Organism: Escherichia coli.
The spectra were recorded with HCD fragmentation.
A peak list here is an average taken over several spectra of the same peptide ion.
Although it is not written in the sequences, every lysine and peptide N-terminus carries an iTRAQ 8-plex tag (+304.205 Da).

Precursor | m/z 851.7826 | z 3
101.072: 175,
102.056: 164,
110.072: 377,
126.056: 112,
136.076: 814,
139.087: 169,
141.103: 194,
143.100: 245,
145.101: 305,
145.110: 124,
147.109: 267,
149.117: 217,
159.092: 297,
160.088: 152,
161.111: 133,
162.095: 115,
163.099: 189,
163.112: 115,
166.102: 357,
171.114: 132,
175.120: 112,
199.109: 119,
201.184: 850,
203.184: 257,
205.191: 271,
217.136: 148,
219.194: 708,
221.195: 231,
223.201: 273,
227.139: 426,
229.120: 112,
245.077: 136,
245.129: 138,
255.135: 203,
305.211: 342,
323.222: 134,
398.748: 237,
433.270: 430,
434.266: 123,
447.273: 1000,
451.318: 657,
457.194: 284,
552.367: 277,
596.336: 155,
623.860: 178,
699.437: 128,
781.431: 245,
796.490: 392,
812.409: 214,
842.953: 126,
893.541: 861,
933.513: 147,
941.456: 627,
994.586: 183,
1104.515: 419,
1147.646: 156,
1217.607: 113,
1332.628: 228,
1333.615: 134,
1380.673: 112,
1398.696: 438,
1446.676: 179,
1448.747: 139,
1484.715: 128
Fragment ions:
451.318 → y1
552.367 → y2
699.437 → y3
796.490 → y4
398.748 → y4²⁺
893.541 → y5
447.273 → y5²⁺
994.586 → y6
433.270 → b1
596.336 → b2
812.409 → b4
941.456 → b5
1104.515 → b6
1217.607 → b7
1332.628 → b8
1446.676 → b9
101.072 → Q immonium
102.056 → E immonium
136.076 → Y immonium
305.211 → cleaved tag
434.266 → b1 iso1
1333.615 → b8 iso1
Match: QYTDEYLDNITPPFTK
Posterior probability: 0.99
Theoretical neutral mass: 2552.3260 Da
Explained intensity: 45%
From protein: Constitutive lysine decarboxylase (ldcC, P52095)
Location: 119-134
Species: Escherichia coli
Order taken from the database: T3-D4